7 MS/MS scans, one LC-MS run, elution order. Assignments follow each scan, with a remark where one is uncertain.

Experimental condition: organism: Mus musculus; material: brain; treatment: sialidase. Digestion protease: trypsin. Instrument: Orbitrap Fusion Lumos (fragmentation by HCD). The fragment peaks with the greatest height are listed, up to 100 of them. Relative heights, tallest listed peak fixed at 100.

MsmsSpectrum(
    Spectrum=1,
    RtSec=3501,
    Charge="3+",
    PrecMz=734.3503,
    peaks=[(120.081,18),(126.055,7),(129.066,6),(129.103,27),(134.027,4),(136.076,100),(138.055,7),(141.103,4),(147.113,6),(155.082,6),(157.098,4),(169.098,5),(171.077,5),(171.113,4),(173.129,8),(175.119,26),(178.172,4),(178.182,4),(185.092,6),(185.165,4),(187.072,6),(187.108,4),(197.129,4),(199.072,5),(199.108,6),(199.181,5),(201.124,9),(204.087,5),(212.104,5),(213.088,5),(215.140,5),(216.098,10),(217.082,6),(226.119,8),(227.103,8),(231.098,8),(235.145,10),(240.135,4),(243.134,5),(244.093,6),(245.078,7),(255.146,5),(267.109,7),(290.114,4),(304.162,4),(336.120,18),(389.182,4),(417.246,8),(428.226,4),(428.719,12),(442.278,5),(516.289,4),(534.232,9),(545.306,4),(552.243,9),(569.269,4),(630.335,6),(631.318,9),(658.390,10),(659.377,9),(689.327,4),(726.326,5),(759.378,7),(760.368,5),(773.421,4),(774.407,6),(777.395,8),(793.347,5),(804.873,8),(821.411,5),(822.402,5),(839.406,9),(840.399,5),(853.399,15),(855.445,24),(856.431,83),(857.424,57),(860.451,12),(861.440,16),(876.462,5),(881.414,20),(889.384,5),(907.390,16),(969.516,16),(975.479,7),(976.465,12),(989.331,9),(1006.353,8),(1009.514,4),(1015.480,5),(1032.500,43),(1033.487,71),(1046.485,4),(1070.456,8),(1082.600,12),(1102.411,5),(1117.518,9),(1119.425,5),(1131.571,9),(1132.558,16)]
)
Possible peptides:
1) NTNDAN(+0.98)SC(+57.02)QIIIPQN(+0.98)QVNR 0.20
2) NTN(+0.98)DANSC(+57.02)QIIIPQN(+0.98)QVNR 0.15
3) NTNDANSC(+57.02)Q(+0.98)IIIPQN(+0.98)QVNR 0.15
4) NTNDAN(+0.98)SC(+57.02)QIIIPQ(+0.98)NQVNR 0.10
Same sequence; the site is what is uncertain.
Assignments (first sequence): 175.119 [y1], 199.072 [b2-NH3], 216.098 [b2], 428.719 [y7++], 516.289 [y4], 631.318 [y5], 759.378 [y6], 777.395 [y13-NH3++], 839.406 [y7-NH3], 856.431 [y7], 969.516 [y8], 989.331 [b9-NH3], 1006.353 [b9], 1082.600 [y9], 1102.411 [b10-NH3]

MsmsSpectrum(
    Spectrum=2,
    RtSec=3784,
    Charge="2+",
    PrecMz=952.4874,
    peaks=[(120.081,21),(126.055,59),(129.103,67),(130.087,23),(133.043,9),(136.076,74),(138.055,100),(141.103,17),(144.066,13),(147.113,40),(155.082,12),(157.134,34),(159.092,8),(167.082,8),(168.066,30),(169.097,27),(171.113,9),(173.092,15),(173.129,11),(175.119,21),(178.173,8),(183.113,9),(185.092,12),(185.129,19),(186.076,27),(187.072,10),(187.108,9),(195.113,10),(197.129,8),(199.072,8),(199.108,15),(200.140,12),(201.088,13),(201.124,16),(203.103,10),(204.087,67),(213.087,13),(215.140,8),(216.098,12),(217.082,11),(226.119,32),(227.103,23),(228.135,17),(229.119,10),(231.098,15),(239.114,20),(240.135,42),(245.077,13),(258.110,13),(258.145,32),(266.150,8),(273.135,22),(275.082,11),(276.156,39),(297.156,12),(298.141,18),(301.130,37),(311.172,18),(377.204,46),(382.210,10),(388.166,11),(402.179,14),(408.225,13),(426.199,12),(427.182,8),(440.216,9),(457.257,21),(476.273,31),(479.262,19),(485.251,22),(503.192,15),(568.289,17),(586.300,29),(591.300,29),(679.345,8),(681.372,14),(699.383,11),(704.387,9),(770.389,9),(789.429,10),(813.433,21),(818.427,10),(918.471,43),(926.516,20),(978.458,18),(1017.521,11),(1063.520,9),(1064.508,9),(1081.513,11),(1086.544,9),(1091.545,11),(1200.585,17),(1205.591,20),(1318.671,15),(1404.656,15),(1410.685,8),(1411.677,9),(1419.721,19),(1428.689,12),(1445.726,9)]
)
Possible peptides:
1) AIYHTLNLC(+57.02)NIDVTQ(+0.98)K 0.99
Assignments: 129.103 [y1-H2O], 130.087 [y1-NH3], 133.043 [C(cam) immonium], 136.076 [Y immonium], 147.113 [y1], 157.134 [a2], 185.129 [b2], 258.145 [y2-H2O], 276.156 [y2], 377.204 [y3], 388.166 [int. NLC(+57.02)], 402.179 [int. YHT], 457.257 [a4], 476.273 [y4], 485.251 [b4], 503.192 [int. C(+57.02)NID], 568.289 [b5-H2O], 586.300 [b5], 591.300 [y5], 681.372 [b6-H2O], 699.383 [b6], 704.387 [y6], 813.433 [b7], 818.427 [y7], 926.516 [b8], 978.458 [y8], 1086.544 [b9], 1091.545 [y9], 1200.585 [b10], 1205.591 [y10], 1318.671 [y11], 1410.685 [b12-H2O], 1411.677 [b12-NH3], 1419.721 [y12], 1428.689 [b12]

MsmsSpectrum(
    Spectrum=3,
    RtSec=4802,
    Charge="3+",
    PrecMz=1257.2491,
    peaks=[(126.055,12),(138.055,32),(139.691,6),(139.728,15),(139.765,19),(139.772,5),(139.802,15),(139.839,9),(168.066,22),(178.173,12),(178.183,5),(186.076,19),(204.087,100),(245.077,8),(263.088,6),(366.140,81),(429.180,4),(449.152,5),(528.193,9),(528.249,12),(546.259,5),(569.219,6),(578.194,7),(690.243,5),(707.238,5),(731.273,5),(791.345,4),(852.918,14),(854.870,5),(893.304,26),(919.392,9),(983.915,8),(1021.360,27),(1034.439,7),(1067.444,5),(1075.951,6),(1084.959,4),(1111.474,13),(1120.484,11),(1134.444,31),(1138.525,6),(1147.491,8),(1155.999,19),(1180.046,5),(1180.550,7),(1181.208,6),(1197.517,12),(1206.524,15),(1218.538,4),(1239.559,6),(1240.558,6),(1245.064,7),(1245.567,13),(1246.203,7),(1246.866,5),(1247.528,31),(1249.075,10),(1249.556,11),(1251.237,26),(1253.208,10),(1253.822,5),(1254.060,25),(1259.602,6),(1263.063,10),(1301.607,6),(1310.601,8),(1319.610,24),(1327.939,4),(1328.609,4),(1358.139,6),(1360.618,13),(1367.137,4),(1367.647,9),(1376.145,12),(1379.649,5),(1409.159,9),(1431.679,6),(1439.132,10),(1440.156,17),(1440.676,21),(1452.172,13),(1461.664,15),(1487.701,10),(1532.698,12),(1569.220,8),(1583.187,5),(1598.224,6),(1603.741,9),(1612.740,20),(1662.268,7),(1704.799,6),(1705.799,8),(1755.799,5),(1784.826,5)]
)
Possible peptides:
1) EVMSVSYASTN(+0.98)LEWLHGC(+57.02)PPPYHTFEEPTYVK 0.25
Assignments: 429.180 [b4-H2O], 528.249 [b5-H2O], 546.259 [b5], 852.918 [y14++], 1181.208 [y30+++], 1251.237 [p-H2O+++], 1358.139 [y22++], 1452.172 [y24++], 1487.701 [y25++], 1569.220 [y26++], 1603.741 [y27-H2O++], 1612.740 [y27++], 1662.268 [y28++], 1705.799 [y29++]

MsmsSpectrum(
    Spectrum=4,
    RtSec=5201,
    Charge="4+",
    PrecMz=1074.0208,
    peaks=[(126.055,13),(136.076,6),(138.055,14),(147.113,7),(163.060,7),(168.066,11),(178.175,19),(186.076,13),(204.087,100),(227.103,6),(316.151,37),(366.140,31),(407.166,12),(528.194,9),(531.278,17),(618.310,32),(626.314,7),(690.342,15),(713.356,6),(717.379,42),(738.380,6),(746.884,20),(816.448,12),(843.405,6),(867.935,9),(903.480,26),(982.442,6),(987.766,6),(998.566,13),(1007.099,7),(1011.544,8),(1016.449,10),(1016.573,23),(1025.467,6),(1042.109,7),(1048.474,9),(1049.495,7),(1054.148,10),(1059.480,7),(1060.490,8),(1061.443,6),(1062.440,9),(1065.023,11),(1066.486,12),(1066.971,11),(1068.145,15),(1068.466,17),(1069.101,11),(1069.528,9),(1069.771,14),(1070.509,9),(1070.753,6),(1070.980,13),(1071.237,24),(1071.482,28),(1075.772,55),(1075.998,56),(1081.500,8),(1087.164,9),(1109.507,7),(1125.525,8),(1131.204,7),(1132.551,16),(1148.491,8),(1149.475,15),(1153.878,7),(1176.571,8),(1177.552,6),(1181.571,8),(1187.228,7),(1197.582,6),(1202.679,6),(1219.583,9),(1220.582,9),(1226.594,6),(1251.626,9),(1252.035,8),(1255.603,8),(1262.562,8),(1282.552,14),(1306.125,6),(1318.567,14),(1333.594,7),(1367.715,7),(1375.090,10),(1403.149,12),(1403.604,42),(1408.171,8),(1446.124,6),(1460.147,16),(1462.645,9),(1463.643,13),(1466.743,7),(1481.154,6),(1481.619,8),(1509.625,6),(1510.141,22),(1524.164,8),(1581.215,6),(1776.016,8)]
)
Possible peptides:
1) TQ(+0.98)EPAEPQKDELLGFTDQSFSPEDAESLSVLSVVSPDTAK 0.50
2) TQEPAEPQ(+0.98)KDELLGFTDQSFSPEDAESLSVLSVVSPDTAK 0.15
3) TQEPAEPQKDELLGFTDQ(+0.98)SFSPEDAESLSVLSVVSPDTAK 0.15
Same sequence; the site is what is uncertain.
Assignments (first sequence): 147.113 [y1], 531.278 [y5], 618.310 [y6], 717.379 [y7], 816.448 [y8], 903.480 [y9], 1016.573 [y10], 1049.495 [b19-H2O++], 1069.771 [p-NH3++++], 1481.154 [b27-NH3++], 1581.215 [b29-NH3++]

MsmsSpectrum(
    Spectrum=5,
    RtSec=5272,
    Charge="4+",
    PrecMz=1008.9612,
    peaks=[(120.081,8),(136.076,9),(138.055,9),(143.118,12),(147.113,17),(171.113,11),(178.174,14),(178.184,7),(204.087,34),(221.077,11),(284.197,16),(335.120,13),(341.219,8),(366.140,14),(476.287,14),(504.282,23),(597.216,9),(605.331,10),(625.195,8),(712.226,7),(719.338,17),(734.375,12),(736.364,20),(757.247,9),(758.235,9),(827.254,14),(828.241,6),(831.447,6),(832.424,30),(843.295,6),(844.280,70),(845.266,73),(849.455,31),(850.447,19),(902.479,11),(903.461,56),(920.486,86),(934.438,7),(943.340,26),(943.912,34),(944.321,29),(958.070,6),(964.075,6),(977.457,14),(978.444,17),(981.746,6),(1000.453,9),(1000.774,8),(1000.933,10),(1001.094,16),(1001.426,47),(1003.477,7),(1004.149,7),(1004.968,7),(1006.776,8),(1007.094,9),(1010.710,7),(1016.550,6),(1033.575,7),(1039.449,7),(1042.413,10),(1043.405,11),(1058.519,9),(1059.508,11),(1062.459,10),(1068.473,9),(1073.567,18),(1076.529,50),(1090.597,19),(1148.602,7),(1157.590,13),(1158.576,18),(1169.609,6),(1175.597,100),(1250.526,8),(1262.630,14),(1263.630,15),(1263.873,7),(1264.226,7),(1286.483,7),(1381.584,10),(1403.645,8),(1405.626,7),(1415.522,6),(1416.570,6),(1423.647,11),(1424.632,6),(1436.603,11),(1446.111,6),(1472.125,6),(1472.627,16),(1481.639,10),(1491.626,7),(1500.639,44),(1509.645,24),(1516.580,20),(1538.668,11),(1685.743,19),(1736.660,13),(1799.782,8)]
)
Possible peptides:
1) GILGYTEDQVVSC(+57.02)DFN(-17.03)SNSHSSTFDAGAGIALNDNFVK 0.15
2) GILGYTEDQVVSC(+57.02)DFNSN(-17.03)SHSSTFDAGAGIALNDNFVK 0.15
Same sequence; the site is what is uncertain.
Assignments (first sequence): 120.081 [F immonium], 136.076 [Y immonium], 143.118 [a2], 147.113 [y1], 171.113 [b2], 284.197 [b3], 341.219 [b4], 476.287 [a5], 504.282 [b5], 605.331 [b6], 719.338 [y6-NH3], 734.375 [b7], 736.364 [y6], 832.424 [y7-NH3], 849.455 [y7], 902.479 [y8-H2O], 903.461 [y8-NH3], 920.486 [y8], 977.457 [b9], 1016.550 [y9-NH3], 1033.575 [y9], 1058.519 [b10-H2O], 1059.508 [b10-NH3], 1073.567 [y10-NH3], 1076.529 [b10], 1090.597 [y10], 1157.590 [b11-H2O], 1158.576 [b11-NH3], 1175.597 [b11], 1262.630 [b12], 1263.630 [b12 iso1], 1405.626 [b13-NH3], 1436.603 [b27++], 1472.125 [b28++], 1472.627 [b28++ iso1], 1491.626 [b29-H2O++], 1500.639 [b29++]

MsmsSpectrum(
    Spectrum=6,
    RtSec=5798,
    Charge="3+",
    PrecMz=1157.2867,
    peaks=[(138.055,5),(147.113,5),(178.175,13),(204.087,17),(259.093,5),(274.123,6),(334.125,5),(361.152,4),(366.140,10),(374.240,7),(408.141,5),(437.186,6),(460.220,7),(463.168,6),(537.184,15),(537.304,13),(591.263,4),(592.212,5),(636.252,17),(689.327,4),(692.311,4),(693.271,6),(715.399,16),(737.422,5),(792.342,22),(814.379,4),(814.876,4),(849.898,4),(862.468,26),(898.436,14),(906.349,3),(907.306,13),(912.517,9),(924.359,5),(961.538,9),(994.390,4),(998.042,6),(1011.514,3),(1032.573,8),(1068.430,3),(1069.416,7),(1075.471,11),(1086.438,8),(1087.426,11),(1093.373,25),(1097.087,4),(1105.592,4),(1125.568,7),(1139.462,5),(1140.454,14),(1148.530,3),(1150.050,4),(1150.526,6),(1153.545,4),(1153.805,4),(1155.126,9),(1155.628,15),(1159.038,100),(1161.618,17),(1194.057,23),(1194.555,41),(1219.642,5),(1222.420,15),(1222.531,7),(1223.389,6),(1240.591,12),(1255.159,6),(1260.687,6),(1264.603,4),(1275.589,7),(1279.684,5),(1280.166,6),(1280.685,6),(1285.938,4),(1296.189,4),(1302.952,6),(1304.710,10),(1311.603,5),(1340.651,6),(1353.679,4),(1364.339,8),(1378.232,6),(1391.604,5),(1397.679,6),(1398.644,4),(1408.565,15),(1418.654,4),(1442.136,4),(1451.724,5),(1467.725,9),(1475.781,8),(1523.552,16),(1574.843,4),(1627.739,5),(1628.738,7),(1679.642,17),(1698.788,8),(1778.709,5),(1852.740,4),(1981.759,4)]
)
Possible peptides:
1) IKQDSNLIGPEGGVLSSTVVSQVQ(+0.98)AVFPEGALTK 0.90
Assignments: 147.113 [y1], 715.399 [y7], 862.468 [y8], 912.517 [b8], 961.538 [y9], 998.042 [b20++], 1032.573 [y10], 1105.592 [b22++], 1155.126 [b23++], 1155.628 [b23++ iso1], 1161.618 [y11], 1219.642 [b24++], 1255.159 [b25++], 1260.687 [y12], 1279.684 [y26++], 1296.189 [b26-NH3++], 1378.232 [b27++], 1475.781 [y14], 1574.843 [y15]

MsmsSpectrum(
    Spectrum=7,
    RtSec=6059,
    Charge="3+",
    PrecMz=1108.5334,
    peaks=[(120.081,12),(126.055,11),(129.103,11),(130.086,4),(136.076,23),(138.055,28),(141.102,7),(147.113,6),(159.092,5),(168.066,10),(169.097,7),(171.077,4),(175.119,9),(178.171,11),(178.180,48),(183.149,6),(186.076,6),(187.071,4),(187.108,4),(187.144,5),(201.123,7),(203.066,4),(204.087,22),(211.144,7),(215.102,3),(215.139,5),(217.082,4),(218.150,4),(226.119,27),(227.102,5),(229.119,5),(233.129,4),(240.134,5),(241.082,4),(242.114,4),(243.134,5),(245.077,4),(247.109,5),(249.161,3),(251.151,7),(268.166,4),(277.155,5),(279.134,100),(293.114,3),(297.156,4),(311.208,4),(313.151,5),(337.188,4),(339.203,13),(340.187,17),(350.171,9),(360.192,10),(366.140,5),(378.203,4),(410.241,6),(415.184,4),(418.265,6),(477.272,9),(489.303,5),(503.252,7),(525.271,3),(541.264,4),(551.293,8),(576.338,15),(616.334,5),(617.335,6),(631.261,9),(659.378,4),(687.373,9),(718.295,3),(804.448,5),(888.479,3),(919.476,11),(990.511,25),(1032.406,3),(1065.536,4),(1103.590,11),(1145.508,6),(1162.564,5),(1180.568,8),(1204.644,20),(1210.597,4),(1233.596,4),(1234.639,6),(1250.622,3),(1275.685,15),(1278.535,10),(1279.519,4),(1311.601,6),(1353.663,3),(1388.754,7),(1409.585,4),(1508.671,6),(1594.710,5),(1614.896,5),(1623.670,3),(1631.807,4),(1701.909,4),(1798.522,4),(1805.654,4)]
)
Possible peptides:
1) HLS(+79.97)NVSSTGSIDMVDSPQLATLADEVSASLAK 0.40
2) HLSNVS(+79.97)STGSIDMVDSPQLATLADEVSASLAK 0.40
3) HLSNVSS(+79.97)TGSIDMVDSPQLATLADEVSASLAK 0.10
Same sequence; the site is what is uncertain.
Assignments (first sequence): 129.103 [y1-H2O], 130.086 [y1-NH3], 147.113 [y1], 201.123 [y2-NH3], 218.150 [y2], 251.151 [b2], 313.151 [int. SPQ], 339.203 [int. PQL], 410.241 [int. PQLA], 415.184 [int. ADEV], 418.265 [y4], 489.303 [y5], 576.338 [y6], 631.261 [b5], 718.295 [b6], 804.448 [y8], 919.476 [y9], 990.511 [y10], 1032.406 [b10-H2O], 1065.536 [b11-H3PO4], 1103.590 [y11], 1145.508 [b11-H2O], 1180.568 [b12-H3PO4], 1204.644 [y12], 1275.685 [y13], 1278.535 [b12], 1311.601 [b13-H3PO4], 1388.754 [y14], 1409.585 [b13], 1623.670 [b15]